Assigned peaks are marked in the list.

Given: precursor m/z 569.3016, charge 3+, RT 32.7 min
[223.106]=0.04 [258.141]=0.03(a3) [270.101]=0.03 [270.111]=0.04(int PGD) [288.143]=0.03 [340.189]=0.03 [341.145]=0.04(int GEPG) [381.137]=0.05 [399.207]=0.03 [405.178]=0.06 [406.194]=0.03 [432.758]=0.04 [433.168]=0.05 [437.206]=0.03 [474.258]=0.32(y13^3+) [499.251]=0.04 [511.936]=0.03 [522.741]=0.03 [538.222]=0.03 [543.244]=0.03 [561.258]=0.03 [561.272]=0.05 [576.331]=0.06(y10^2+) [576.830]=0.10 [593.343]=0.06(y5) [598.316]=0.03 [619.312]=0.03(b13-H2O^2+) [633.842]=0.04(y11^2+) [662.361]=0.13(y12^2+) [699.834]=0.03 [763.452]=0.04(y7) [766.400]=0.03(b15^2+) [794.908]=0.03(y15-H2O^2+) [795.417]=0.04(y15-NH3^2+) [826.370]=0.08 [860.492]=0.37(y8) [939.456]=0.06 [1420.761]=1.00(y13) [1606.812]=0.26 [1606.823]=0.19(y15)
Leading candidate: VGEPGDYKPGIAALYR 0.99
Mods: none; Molecular formula: C78H120N20O23; Precursor mass error: -0.3 ppm; Matched intensity: 67%; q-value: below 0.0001; Protein match: 1-acyl-sn-glycerol-3-phosphate acyltransferase (CCNA_02302, A0A0H3CA30); Location: 156-171; Residues whose order the peaks leave open: G2-E3, Y7-K8, G10-I11, A12-Y15

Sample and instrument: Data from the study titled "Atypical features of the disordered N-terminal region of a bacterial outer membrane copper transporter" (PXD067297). Biological source: Caulobacter vibrioides NA1000. The sample: strain: NA1000; medium: PYE. The digesting enzyme was trypsin. The mass spectrometer used for acquisition was timsTOF Pro.